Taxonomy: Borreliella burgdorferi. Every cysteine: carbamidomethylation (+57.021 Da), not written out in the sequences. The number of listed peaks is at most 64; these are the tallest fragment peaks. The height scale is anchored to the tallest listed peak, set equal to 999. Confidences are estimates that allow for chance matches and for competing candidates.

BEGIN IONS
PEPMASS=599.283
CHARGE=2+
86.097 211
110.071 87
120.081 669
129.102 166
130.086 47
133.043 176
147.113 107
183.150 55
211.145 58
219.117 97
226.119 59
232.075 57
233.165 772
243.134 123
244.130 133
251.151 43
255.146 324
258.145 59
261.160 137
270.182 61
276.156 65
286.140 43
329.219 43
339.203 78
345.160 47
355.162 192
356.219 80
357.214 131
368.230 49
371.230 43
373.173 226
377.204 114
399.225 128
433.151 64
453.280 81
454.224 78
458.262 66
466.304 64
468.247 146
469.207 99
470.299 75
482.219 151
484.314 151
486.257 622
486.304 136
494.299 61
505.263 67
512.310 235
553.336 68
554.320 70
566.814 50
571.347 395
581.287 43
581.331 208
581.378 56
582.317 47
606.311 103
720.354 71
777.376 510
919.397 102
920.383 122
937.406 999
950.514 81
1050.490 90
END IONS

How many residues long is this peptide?
Its length is 10 residues.

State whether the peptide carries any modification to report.
No.

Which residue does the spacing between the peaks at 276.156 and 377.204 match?
Measured gap 101.048 versus residue mass 101.048: a match to threonine (T).

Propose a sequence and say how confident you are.
FLCGNTQTEK
Estimated probability: 99%

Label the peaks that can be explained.
mz,ion
147.113,y1
276.156,y2
377.204,y3
505.263,y4
606.311,y5
720.354,y6
777.376,y7
937.406,y8
469.207,y8++
1050.490,y9
261.160,b2
129.102,y1-H2O
130.086,y1-NH3
258.145,y2-H2O
919.397,y8-H2O
920.383,y8-NH3
233.165,a2
433.151,CGNT internal
86.097,immonium L/I
120.081,immonium F
133.043,immonium C(cam)

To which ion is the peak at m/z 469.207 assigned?
m/z 469.207 is y8++: the last 8 residues (CGNTQTEK), charge 2+.